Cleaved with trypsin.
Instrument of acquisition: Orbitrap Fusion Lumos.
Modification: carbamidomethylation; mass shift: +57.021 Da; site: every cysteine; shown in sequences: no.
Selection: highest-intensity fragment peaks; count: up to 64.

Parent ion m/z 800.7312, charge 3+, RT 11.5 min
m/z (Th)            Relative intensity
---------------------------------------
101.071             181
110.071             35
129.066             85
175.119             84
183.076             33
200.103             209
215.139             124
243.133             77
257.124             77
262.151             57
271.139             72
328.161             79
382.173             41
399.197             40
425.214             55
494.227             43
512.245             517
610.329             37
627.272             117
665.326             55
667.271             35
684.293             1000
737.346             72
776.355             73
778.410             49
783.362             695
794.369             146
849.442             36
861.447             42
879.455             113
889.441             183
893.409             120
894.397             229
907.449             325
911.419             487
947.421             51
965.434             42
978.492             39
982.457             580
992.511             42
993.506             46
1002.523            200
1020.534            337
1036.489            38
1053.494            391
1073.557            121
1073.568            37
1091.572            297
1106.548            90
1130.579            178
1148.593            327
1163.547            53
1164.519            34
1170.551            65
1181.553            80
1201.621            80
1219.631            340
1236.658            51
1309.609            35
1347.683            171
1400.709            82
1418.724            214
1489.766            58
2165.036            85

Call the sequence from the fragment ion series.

Precursor m/z = 800.7312, charge = 3+, neutral mass = 2399.172 Da.

Stepping through the y ions from the C-terminus, beginning from water plus a proton (19.018):
y1 175.119: +156.101 = R
y2 262.151: +87.032 = S
y3 425.214: +163.063 = Y
y4 512.245: +87.031 = S
y5 627.272: +115.027 = D
y6 684.293: +57.021 = G
y7 783.362: +99.069 = V
y8 911.419: +128.057 = Q
y9 982.457: +71.038 = A
y10 1053.494: +71.037 = A
y11 1181.553: +128.059 = Q
y(n) 1309.609: +128.056 = a gap (could be Q, or A + G, in either order)
Last y ion to whole peptide (MH+): 1090.57 = an open gap

b ions in order from the N-terminus, measured from a proton (1.007):
b2 243.133: +242.126 = a gap (could be E + L/I, or K + N, in either order)
b(n) 737.346: +494.213 = an open gap
b(n) 794.369: +57.023 = G
b(n) 907.449: +113.080 = L/I
b(n) 1020.534: +113.085 = L/I
b(n) 1091.572: +71.038 = A
b(n) 1148.593: +57.021 = G
b(n) 1219.631: +71.038 = A
b(n) 1347.683: +128.052 = Q
b(n) 1418.724: +71.041 = A
b(n) 1489.766: +71.042 = A

These steps get as far as {242.126}{494.213}GLLAGAQAAQVGDSYSR, leaving the gaps open. Mass does not tell L from I, so L stands for either.

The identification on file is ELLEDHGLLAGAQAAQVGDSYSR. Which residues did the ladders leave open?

242.126: EL, 242.127 by calculation
494.213: LEDH, 494.213 by calculation
The peptide's calculated mass is 2399.172 Da.

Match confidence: 99%
Fragment assignments:
* 684.29 = y6
* 783.36 = y7
* 982.46 = y9
* 512.25 = y4
* 911.42 = y8
* 1053.49 = y10
* 1219.63 = b12
* 1020.53 = b9
* 1148.59 = b11
* 907.45 = b8
* 1091.57 = b10
* 894.40 = y8-NH3
* 1418.72 = b14
* 200.10 = internal AQ
* 1002.52 = b9-H2O
* 889.44 = b8-H2O
* 101.07 = Q immonium
* 1130.58 = b11-H2O
* 1347.68 = b13
* 794.37 = b7
* 215.14 = a2
* 893.41 = y8-H2O
* 627.27 = y5
* 879.46 = a8
* 129.07 = internal AG
* 175.12 = y1
* 1400.71 = b14-H2O
* 1201.62 = b12-H2O
* 1181.55 = y11
* 328.16 = internal AGAQ
* 243.13 = b2
* 257.12 = internal GAQ
* 776.36 = b7-H2O
* 271.14 = internal AQA
* 737.35 = b6
* 1489.77 = b15
* 262.15 = y2
* 425.21 = y3
* 1163.55 = y11-H2O
* 965.43 = y9-NH3
* 399.20 = internal QAAQ
* 1073.57 = b10-H2O
* 110.07 = H immonium
* 667.27 = y6-NH3
* 1309.61 = y13
* 1164.52 = y11-NH3